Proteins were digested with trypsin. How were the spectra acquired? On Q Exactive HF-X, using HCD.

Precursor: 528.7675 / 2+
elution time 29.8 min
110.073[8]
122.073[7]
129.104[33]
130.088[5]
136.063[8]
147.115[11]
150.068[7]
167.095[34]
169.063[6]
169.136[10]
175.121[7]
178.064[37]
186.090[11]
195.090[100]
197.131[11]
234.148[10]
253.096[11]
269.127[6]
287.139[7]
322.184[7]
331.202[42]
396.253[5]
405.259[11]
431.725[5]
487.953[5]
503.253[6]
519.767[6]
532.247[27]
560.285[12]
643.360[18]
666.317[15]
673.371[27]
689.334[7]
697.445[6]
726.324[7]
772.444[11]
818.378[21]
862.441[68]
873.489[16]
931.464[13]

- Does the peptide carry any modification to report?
  Modifications to report: none.

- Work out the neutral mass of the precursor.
  It is 1055.520 Da, since (m/z − 1.00728) × 2 gives that value.

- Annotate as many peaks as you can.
  147.115: y1, 234.148: y2, 331.202: y3, 503.253: y5, 666.317: y6, 862.441: y8, 431.725: y8++, 195.090: b2, 726.324: b7, 129.104: y1-H2O, 130.088: y1-NH3, 167.095: a2, 169.136: PV-CO internal, 197.131: PV internal, 532.247: PVYGD internal, 110.073: imm. H

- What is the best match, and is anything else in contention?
  GHPVYGDPSK
Estimated confidence: 99%